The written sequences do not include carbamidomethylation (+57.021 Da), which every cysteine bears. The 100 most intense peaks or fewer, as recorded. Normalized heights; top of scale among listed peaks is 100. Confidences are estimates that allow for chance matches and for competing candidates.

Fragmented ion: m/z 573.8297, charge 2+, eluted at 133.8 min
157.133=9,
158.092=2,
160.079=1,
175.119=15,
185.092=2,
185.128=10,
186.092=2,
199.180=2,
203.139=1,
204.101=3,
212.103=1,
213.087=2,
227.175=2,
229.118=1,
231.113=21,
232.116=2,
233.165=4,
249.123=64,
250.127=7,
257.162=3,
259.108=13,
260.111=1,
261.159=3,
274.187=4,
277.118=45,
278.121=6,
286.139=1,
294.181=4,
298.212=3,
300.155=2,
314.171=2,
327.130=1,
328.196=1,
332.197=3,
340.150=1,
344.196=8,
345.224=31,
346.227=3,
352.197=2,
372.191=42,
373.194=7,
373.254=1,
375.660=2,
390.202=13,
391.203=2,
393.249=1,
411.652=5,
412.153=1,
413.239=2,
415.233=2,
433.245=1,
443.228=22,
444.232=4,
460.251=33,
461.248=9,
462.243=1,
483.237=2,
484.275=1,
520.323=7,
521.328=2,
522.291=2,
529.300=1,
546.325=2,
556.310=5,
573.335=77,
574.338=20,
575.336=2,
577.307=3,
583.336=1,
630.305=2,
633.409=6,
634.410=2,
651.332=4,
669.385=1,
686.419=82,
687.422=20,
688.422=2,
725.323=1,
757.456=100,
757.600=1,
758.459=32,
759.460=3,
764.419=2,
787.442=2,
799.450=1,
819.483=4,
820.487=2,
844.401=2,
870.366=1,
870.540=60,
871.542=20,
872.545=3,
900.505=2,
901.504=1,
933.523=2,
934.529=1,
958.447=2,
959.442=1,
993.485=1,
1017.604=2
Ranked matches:
1. EFLALLDAVR (0.99)
Modifications: none
Cleavages seen: 8 of 9
Protein: Dihydropteroate synthase (folP, O67448)
Species: Aquifex aeolicus
Neutral mass: 1145.645 Da
What each peak is: 157.133 is int LA-CO | 158.092 is y1-NH3 | 175.119 is y1 | 185.128 is int LA | 199.180 is int LL-CO | 227.175 is int LL | 229.118 is int LD | 233.165 is int FL-CO | 249.123 is a2 | 250.127 is a2 isotope | 257.162 is y2-NH3 | 259.108 is b2-H2O | 260.111 is b2-H2O isotope | 261.159 is int FL | 274.187 is y2 | 277.118 is b2 | 278.121 is b2 isotope | 286.139 is int DAV | 298.212 is int LAL | 300.155 is int LDA | 328.196 is y3-NH3 | 332.197 is int FLA | 345.224 is y3 | 346.227 is y3 isotope | 372.191 is b3-H2O | 373.194 is b3-H2O isotope | 390.202 is b3 | 391.203 is b3 isotope | 413.239 is int ALLD | 443.228 is b4-H2O | 444.232 is b4-H2O isotope | 460.251 is y4 | 556.310 is b5-H2O | 686.419 is y6 | 687.422 is y6 isotope | 688.422 is y6 2nd isotope | 757.456 is y7 | 758.459 is y7 isotope | 759.460 is y7 2nd isotope | 870.540 is y8 | 871.542 is y8 isotope | 872.545 is y8 2nd isotope | 1017.604 is y9
Probable second peptide in the scan: MTLHFVDNLEEVFK, charge 3, m/z 574.62; its peaks: 294.181 is y2 | 393.249 is y3 | 483.237 is b4 | 522.291 is y4 | 630.305 is b5 | 651.332 is y5 | 764.419 is y6 | 844.401 is b7 | 958.447 is b8 | 993.485 is y8

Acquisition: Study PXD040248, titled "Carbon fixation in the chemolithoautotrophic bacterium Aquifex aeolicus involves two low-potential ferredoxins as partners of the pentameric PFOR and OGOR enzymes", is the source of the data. Sample origin: Aquifex aeolicus. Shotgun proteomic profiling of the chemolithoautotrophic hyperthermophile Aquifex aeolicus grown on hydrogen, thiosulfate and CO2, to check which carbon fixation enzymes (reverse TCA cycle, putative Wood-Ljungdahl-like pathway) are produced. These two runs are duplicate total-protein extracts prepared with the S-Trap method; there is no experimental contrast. Sample details: strain: VF5; material: cells; medium: SME mineral medium with H2/CO2 and thiosulfate; time: late exponential phase; extract: soluble fraction. The sample was digested using trypsin. MS instrument: Q Exactive | fragmentation: HCD.